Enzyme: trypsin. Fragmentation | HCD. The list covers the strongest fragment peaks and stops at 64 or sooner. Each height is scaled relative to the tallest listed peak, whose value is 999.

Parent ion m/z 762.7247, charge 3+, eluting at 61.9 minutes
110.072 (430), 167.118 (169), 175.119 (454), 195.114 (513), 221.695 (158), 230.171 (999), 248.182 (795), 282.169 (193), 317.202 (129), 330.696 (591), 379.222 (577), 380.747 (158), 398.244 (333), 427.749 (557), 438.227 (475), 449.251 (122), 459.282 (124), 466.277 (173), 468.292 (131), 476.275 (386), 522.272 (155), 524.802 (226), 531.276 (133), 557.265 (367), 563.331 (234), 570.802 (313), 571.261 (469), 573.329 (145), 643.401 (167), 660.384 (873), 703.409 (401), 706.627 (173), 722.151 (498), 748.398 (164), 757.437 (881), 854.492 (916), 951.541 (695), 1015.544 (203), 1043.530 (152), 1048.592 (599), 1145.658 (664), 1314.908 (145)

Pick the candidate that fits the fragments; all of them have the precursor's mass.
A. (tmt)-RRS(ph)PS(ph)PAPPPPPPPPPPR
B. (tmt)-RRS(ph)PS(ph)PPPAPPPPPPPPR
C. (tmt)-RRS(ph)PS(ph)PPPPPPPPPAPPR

Result: A, (tmt)-RRS(ph)PS(ph)PAPPPPPPPPPPR. Series b and y, matched ions: 17 for A, 12 for B and 1 for C.

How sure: 0.99
Fragment assignments:
167.118 internal PP-CO
175.119 y1
195.114 internal PP
230.171 cleaved tag
282.169 y5++
330.696 y6++
379.222 y7++
427.749 y8++
438.227 b5-H3PO4++
449.251 y4-NH3
466.277 y4
476.275 y9++
522.272 b7-H3PO4++
524.802 y10++
563.331 y5
570.802 b8-H3PO4++
571.261 b7++
573.329 y11++
660.384 y6
757.437 y7
854.492 y8
951.541 y9
1043.530 b7-H3PO4
1048.592 y10
1145.658 y11